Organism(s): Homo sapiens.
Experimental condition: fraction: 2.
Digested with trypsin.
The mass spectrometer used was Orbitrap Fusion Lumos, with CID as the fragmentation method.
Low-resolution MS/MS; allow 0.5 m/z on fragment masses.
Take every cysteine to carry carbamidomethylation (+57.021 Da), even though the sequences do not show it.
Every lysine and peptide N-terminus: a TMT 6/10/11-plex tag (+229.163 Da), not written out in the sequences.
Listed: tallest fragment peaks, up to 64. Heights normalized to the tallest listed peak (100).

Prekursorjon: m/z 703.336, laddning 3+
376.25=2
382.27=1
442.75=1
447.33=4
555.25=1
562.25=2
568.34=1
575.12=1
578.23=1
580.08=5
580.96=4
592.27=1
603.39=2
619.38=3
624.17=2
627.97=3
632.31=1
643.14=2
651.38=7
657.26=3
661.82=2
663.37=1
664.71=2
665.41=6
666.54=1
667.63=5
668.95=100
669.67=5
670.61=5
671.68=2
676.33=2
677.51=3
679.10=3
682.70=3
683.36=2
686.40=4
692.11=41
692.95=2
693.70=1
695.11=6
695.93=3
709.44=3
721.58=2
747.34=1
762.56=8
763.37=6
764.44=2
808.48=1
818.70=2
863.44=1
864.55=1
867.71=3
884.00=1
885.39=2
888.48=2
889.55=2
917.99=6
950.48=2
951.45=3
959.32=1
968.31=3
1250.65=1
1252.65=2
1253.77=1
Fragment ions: 665.41 [y5], 666.54 [y5 iso1], 677.51 [y11++], 762.56 [y6], 950.48 [y8]
Best candidate: TGFYGENCSTPEFLTR [90%]
Modifications: only the fixed ones
Molecular formula: C90[13C]4H139N22[15N]O30S
Intensity explained: 7%
Cleavages seen: 4 of 15
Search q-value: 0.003
Protein: Prostaglandin G/H synthase 2 (PTGS2, P35354)
Species: Homo sapiens